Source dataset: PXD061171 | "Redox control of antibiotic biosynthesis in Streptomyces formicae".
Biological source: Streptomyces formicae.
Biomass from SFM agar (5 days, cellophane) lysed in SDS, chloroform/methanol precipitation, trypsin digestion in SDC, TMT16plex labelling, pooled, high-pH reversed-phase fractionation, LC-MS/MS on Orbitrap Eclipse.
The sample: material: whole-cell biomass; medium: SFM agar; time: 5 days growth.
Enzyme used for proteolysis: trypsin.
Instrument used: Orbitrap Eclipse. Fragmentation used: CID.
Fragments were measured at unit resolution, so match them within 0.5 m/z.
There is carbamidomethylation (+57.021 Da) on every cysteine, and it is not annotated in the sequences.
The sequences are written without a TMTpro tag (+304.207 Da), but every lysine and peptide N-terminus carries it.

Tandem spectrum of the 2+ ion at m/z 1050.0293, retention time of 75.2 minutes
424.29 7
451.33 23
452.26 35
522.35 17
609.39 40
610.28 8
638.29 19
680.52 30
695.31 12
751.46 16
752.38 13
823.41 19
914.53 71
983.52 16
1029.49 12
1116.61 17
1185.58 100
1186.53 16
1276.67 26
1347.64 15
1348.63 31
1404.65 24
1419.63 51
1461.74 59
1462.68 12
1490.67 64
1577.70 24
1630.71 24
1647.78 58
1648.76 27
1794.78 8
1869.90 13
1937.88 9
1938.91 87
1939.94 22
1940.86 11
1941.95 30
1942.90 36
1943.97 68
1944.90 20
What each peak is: 451.33 y1 | 522.35 y2 | 609.39 y3 | 680.52 y4 | 751.46 y5 | 914.53 y6 | 1029.49 y7 | 1116.61 y8 | 1276.67 y9 | 1347.64 y10 | 1404.65 y11 | 1461.74 y12 | 1647.78 y13 | 452.26 b1 | 638.29 b2 | 695.31 b3 | 752.38 b4 | 823.41 b5 | 983.52 b6 | 1185.58 b8 | 1348.63 b9 | 1419.63 b10 | 1490.67 b11 | 1577.70 b12 | 1648.76 b13 | 424.29 a1 | 1630.71 b13-18 or y13-17 | 1186.53 b8 M+1 | 1462.68 y12 M+1
Possible identities: {"FWGGACSDYAASAK": "near certain"}
Mods: only the fixed ones; Elemental formula: C82[13C]14H141N19[15N]4O27S; Calculated monoisotopic mass: 2098.0439 Da; Precursor mass error: +0.1 ppm; Matched intensity: 74%; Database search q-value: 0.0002